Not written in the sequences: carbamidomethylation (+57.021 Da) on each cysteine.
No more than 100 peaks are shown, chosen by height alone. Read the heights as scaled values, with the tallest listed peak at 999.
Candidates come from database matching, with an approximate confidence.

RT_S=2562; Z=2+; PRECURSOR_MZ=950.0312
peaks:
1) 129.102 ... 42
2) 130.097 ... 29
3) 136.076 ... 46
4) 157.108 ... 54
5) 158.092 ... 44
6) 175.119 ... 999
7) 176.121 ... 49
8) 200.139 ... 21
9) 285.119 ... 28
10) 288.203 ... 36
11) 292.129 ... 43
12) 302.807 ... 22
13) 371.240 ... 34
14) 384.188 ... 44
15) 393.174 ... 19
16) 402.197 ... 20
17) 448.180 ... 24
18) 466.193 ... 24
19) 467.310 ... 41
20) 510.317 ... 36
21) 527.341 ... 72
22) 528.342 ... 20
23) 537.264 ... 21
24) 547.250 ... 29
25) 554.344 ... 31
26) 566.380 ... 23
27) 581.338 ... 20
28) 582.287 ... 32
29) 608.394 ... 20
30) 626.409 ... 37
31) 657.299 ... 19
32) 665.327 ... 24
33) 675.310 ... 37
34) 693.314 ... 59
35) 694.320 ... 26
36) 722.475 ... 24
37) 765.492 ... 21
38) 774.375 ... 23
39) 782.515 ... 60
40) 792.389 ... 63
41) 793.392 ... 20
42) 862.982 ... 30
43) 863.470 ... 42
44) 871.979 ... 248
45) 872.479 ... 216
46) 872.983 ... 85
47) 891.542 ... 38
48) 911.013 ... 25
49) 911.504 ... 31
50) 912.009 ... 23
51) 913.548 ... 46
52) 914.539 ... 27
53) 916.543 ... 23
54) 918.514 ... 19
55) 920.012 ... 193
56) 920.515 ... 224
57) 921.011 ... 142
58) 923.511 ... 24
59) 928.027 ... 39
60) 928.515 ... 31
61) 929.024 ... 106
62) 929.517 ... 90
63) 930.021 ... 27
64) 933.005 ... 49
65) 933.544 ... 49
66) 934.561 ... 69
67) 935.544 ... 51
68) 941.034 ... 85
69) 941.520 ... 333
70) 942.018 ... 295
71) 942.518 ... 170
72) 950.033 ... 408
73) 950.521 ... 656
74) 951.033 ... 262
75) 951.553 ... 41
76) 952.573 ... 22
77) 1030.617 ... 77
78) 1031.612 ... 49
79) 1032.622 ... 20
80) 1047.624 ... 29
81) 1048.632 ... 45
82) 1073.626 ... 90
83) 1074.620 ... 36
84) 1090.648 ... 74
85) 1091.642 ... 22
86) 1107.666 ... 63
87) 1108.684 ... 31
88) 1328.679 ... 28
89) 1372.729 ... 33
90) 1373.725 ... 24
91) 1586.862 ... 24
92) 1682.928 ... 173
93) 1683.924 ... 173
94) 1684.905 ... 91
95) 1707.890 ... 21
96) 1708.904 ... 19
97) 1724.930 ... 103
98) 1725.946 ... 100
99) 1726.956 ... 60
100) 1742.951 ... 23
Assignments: y1 = 175.119; y4 = 527.341; y6 = 782.515; y9 = 1107.666; y9++ = 554.344; y15 = 1742.951; y15++ = 871.979; b5 = 402.197; b7 = 693.314; b8 = 792.389; b13 = 1372.729; b16 = 1724.930; b16++ = 862.982; y1-H2O = 157.108; y1-NH3 = 158.092; y4-NH3 = 510.317; y6-NH3 = 765.492; y9-NH3 = 1090.648; y15-NH3++ = 863.470; b5-H2O = 384.188; b6-H2O = 547.250; b7-H2O = 675.310; b8-H2O = 774.375; b16-NH3 = 1707.890; a2 = 129.102; a7 = 665.327; prec-H2O++ = 941.034; prec-NH3++ = 941.520; prec++ = 950.033; YQ internal = 292.129; TYQ internal = 393.174; PVEVR internal = 581.338; Y immonium = 136.076; y1 isotope = 176.121; y4 isotope = 528.342; b7 isotope = 694.320; b8 isotope = 793.392; y15++ isotope = 872.479; y15++ 2nd isotope = 872.983; prec-NH3++ isotope = 942.018; prec-NH3++ 2nd isotope = 942.518; y9-NH3 isotope = 1091.642; b13 isotope = 1373.725; b16-NH3 isotope = 1708.904; b16 isotope = 1725.946; b16 2nd isotope = 1726.956
Matches:
1) VGGSTYQVPVEVRPVRR (95%)
Modified residues: none
Formula: C83H139N27O24
Monoisotopic mass: 1898.0486 Da
Precursor mass error: -0.4 ppm
Explained intensity: 55%
Bond coverage: 7 of 16
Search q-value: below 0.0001
Protein: Small ribosomal subunit protein uS7 (rpsG, B4EYV8)
Protein positions: 80-96
Organism: Proteus mirabilis
Neutral mass: 1898.048 Da
Residues whose order the peaks leave open: V1-G2, G3-T5, Y6-Q7, P9-E11, V12-R13, P14-R16

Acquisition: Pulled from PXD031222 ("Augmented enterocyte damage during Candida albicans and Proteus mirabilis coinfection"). The study's record names Candida albicans and Proteus mirabilis HI4320. Sample conditions: strain: HI4320; medium: KBM cell culture medium; treatment: none (unconditioned medium); time: 5 h. Digest: trypsin. Acquired on Q Exactive HF.